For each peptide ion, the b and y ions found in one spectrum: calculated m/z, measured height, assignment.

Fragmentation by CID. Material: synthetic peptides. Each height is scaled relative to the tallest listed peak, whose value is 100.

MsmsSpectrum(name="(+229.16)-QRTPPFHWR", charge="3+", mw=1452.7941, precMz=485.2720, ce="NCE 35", msms=[
    (175.1190, 17.1, "y1"),
    (249.6322, 2.9, "y3++"),
    (257.6686, 20.0, "b2++"),
    (308.1924, 14.3, "b3++"),
    (323.1664, 5.7, "y4++"),
    (358.2288, 8.6, "b1"),
    (361.1983, 5.7, "y2"),
    (371.6928, 8.6, "y5++"),
    (405.2452, 8.6, "b5++"),
    (420.2192, 34.3, "y6++"),
    (470.7430, 100.0, "y7++"),
    (478.7794, 40.0, "b6++"),
    (498.2572, 14.3, "y3"),
    (514.3299, 2.9, "b2"),
    (547.3088, 54.3, "b7++"),
    (548.7936, 14.3, "y8++"),
    (615.3776, 2.9, "b3"),
    (640.3485, 34.3, "b8++"),
    (645.3256, 8.6, "y4"),
    (742.3784, 17.1, "y5"),
    (839.4311, 28.6, "y6"),
    (940.4788, 2.9, "y7")
])

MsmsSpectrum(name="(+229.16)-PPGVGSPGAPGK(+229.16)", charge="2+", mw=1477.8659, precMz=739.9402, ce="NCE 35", msms=[
    (327.2230, 2.0, "b1"),
    (376.2757, 21.0, "y1"),
    (433.2972, 2.0, "y2"),
    (481.2972, 7.0, "b3"),
    (530.3500, 100.0, "y3"),
    (580.3656, 32.0, "b4"),
    (601.3871, 13.0, "y4"),
    (637.3871, 14.0, "b5"),
    (658.4086, 6.0, "y5"),
    (724.4191, 54.0, "b6"),
    (755.4613, 56.0, "y6"),
    (821.4719, 4.0, "b7"),
    (842.4933, 9.0, "y7"),
    (878.4933, 6.0, "b8"),
    (899.5148, 38.0, "y8"),
    (949.5305, 65.0, "b9"),
    (998.5832, 5.0, "y9"),
    (1055.6046, 5.0, "y10"),
    (1103.6046, 7.0, "b11"),
    (1152.6575, 40.0, "y11")
])

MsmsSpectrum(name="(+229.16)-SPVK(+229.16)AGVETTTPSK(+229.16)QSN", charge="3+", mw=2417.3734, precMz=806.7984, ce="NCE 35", msms=[
    (317.2022, 15.0, "b1"),
    (435.7943, 12.0, "b4++"),
    (445.2507, 12.0, "y6++"),
    (471.3128, 10.0, "b5++"),
    (495.7745, 3.0, "y7++"),
    (499.8236, 20.0, "b6++"),
    (513.3234, 4.0, "b3"),
    (549.3578, 30.0, "b7++"),
    (613.8791, 57.0, "b8++"),
    (661.3435, 1.0, "y10++"),
    (664.4030, 36.0, "b9++"),
    (705.4092, 30.0, "y4"),
    (714.9268, 41.0, "b10++"),
    (739.3884, 4.0, "y12++"),
    (765.4506, 53.0, "b11++"),
    (774.9070, 8.0, "y13++"),
    (792.4413, 14.0, "y5"),
    (857.4930, 4.0, "b13++"),
    (870.5813, 3.0, "b4"),
    (889.4941, 100.0, "y6"),
    (941.6184, 5.0, "b5"),
    (953.5359, 3.0, "y14++"),
    (990.5417, 26.0, "y7"),
    (998.6399, 4.0, "b6"),
    (1003.0701, 1.0, "y15++"),
    (1036.1219, 6.0, "b14++"),
    (1051.5966, 53.0, "y16++"),
    (1091.5895, 16.0, "y8"),
    (1097.7083, 6.0, "b7"),
    (1100.1512, 3.0, "b15++"),
    (1192.6371, 17.0, "y9"),
    (1226.7509, 6.0, "b8"),
    (1321.6797, 9.0, "y10"),
    (1327.7986, 3.0, "b9"),
    (1420.7480, 1.0, "y11"),
    (1428.8462, 2.0, "b10"),
    (1477.7695, 3.0, "y12"),
    (1529.8939, 5.0, "b11"),
    (1548.8066, 2.0, "y13")
])

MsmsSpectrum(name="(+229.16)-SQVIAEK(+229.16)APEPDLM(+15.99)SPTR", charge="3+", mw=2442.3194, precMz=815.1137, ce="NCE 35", msms=[
    (445.2608, 1.5, "b2"),
    (544.3292, 3.0, "b3"),
    (607.2868, 3.0, "y5"),
    (607.8791, 9.1, "b7++"),
    (643.3976, 27.3, "b8++"),
    (657.4133, 4.5, "b4"),
    (691.9240, 1.5, "b9++"),
    (720.3709, 15.1, "y6"),
    (728.4504, 3.0, "b5"),
    (756.4453, 19.7, "b10++"),
    (793.9241, 100.0, "y12++"),
    (804.9717, 4.5, "b11++"),
    (857.4930, 4.5, "b6"),
    (858.4454, 3.0, "y13++"),
    (862.4852, 33.3, "b12++"),
    (893.9640, 1.5, "y14++"),
    (919.0272, 3.0, "b13++"),
    (932.4506, 7.6, "y8"),
    (950.5060, 3.0, "y15++"),
    (992.5449, 1.5, "b14++"),
    (1064.0695, 1.5, "y17++"),
    (1135.1111, 1.5, "b17++"),
    (1158.5459, 10.6, "y10"),
    (1229.5830, 1.5, "y11"),
    (1285.7880, 3.0, "b8")
])

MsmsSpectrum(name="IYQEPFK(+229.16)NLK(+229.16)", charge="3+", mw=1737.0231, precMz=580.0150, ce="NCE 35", msms=[
    (277.1547, 6.0, "b2"),
    (302.2050, 1.0, "y3++"),
    (376.2757, 31.0, "y1"),
    (405.2133, 10.0, "b3"),
    (480.8340, 8.0, "y4++"),
    (489.3598, 14.0, "y2"),
    (534.2559, 27.0, "b4"),
    (554.3682, 8.0, "y5++"),
    (568.3211, 31.0, "b7++"),
    (602.8945, 95.0, "y6++"),
    (603.4027, 100.0, "y3"),
    (625.3425, 9.0, "b8++"),
    (667.4158, 52.0, "y7++"),
    (681.8846, 25.0, "b9++"),
    (731.4451, 54.0, "y8++"),
    (778.3770, 1.0, "b6"),
    (812.9768, 5.0, "y9++")
])

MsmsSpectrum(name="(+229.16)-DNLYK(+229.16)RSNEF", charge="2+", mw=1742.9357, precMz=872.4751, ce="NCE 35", msms=[
    (345.1971, 5.0, "b1"),
    (459.2401, 3.0, "b2"),
    (572.3242, 3.0, "b3"),
    (586.8167, 2.0, "y7++"),
    (624.8769, 7.0, "b6++"),
    (643.3588, 2.0, "y8++"),
    (652.3049, 3.0, "y5"),
    (668.3929, 2.0, "b7++"),
    (700.3802, 100.0, "y9++"),
    (725.4144, 15.0, "b8++"),
    (735.3875, 3.0, "b4"),
    (789.9357, 43.0, "b9++"),
    (1009.5628, 3.0, "y6"),
    (1092.6454, 3.0, "b5"),
    (1172.6261, 5.0, "y7"),
    (1285.7102, 2.0, "y8"),
    (1399.7532, 7.0, "y9")
])

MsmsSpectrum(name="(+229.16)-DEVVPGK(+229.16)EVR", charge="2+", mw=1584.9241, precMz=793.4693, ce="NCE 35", msms=[
    (274.1874, 16.0, "y2"),
    (345.1971, 20.0, "b1"),
    (457.7847, 10.0, "y6++"),
    (474.2397, 38.0, "b2"),
    (507.3189, 4.0, "y7++"),
    (556.8531, 8.0, "y8++"),
    (573.3082, 50.0, "b3"),
    (592.3580, 2.0, "b7++"),
    (621.3744, 98.0, "y9++"),
    (656.8793, 10.0, "b8++"),
    (672.3766, 66.0, "b4"),
    (706.4135, 16.0, "b9++"),
    (760.4879, 26.0, "y4"),
    (769.4293, 4.0, "b5"),
    (817.5093, 4.0, "y5"),
    (914.5621, 100.0, "y6"),
    (1013.6305, 28.0, "y7"),
    (1112.6989, 26.0, "y8"),
    (1183.7087, 4.0, "b7"),
    (1241.7415, 24.0, "y9"),
    (1312.7513, 28.0, "b8"),
    (1411.8197, 14.0, "b9")
])

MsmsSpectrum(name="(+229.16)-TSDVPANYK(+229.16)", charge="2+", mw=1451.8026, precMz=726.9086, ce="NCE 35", msms=[
    (331.2179, 5.0, "b1"),
    (376.2757, 8.0, "y1"),
    (418.2499, 4.0, "b2"),
    (460.7738, 1.0, "y6++"),
    (533.2769, 100.0, "b3"),
    (539.3391, 8.0, "y2"),
    (632.3453, 33.0, "b4"),
    (653.3820, 6.0, "y3"),
    (800.4351, 3.0, "b6"),
    (821.4719, 66.0, "y5"),
    (914.4781, 5.0, "b7"),
    (920.5403, 61.0, "y6"),
    (1035.5673, 4.0, "y7"),
    (1077.5414, 4.0, "b8"),
    (1122.5992, 8.0, "y8")
])

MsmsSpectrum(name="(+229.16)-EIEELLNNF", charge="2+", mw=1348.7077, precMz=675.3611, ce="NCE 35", msms=[
    (280.1292, 16.7, "y2"),
    (359.2128, 6.7, "b1"),
    (394.1721, 26.7, "y3"),
    (472.2969, 13.3, "b2"),
    (507.2562, 26.7, "y4"),
    (601.3395, 100.0, "b3"),
    (620.3402, 30.0, "y5"),
    (730.3821, 26.7, "b4"),
    (749.3828, 6.7, "y6"),
    (843.4661, 90.0, "b5"),
    (878.4254, 3.3, "y7"),
    (956.5502, 100.0, "b6"),
    (991.5095, 3.3, "y8"),
    (1070.5931, 43.3, "b7"),
    (1184.6360, 13.3, "b8")
])

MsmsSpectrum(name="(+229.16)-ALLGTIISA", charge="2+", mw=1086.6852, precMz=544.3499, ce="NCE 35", msms=[
    (177.0870, 25.0, "y2"),
    (290.1711, 25.0, "y3"),
    (403.2551, 3.1, "y4"),
    (527.3754, 12.5, "b3"),
    (685.4446, 12.5, "b5"),
    (798.5287, 100.0, "b6"),
    (911.6127, 90.6, "b7")
])

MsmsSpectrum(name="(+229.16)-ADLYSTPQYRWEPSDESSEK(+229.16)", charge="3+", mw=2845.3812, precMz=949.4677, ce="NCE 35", msms=[
    (301.2073, 4.0, "b1"),
    (376.2757, 23.0, "y1"),
    (416.2343, 31.0, "b2"),
    (505.3183, 5.0, "y2"),
    (529.3184, 13.0, "b3"),
    (592.3503, 5.0, "y3"),
    (618.7933, 2.0, "y9++"),
    (679.3824, 13.0, "y4"),
    (692.3817, 13.0, "b4"),
    (711.8329, 2.0, "y10++"),
    (779.4137, 8.0, "b5"),
    (789.8835, 3.0, "y11++"),
    (805.9119, 3.0, "b11++"),
    (808.4250, 48.0, "y5"),
    (871.4152, 61.0, "y12++"),
    (880.4614, 14.0, "b6"),
    (918.9595, 100.0, "b13++"),
    (923.4519, 16.0, "y6"),
    (935.4445, 15.0, "y13++"),
    (962.4756, 2.0, "b14++"),
    (977.5141, 3.0, "b7"),
    (983.9708, 6.0, "y14++"),
    (1010.4839, 4.0, "y7"),
    (1034.4946, 8.0, "y15++"),
    (1078.0107, 5.0, "y16++"),
    (1105.5728, 4.0, "b8"),
    (1107.5367, 36.0, "y8"),
    (1128.0264, 2.0, "b17++"),
    (1159.5424, 14.0, "y17++"),
    (1171.5424, 6.0, "b18++"),
    (1236.0636, 3.0, "b19++"),
    (1236.5793, 21.0, "y9"),
    (1268.6360, 5.0, "b9"),
    (1422.6586, 5.0, "y10"),
    (1424.7372, 4.0, "b10"),
    (1610.8164, 1.0, "b11"),
    (1739.8590, 3.0, "b12"),
    (1741.8231, 9.0, "y12")
])

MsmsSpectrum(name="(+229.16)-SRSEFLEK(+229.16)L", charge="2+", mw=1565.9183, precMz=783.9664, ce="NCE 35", msms=[
    (317.2022, 2.0, "b1"),
    (345.1926, 1.0, "b4++"),
    (418.7268, 2.0, "b5++"),
    (473.3033, 10.0, "b2"),
    (475.2689, 2.0, "b6++"),
    (489.3598, 55.0, "y2"),
    (539.7902, 15.0, "b7++"),
    (547.8184, 1.0, "y7++"),
    (560.3354, 5.0, "b3"),
    (618.4024, 12.0, "y3"),
    (625.8690, 17.0, "y8++"),
    (689.3780, 29.0, "b4"),
    (718.4191, 91.0, "b8++"),
    (731.4865, 11.0, "y4"),
    (836.4464, 6.0, "b5"),
    (878.5549, 37.0, "y5"),
    (949.5305, 10.0, "b6"),
    (1007.5975, 8.0, "y6"),
    (1078.5730, 100.0, "b7"),
    (1094.6295, 23.0, "y7"),
    (1250.7306, 1.0, "y8")
])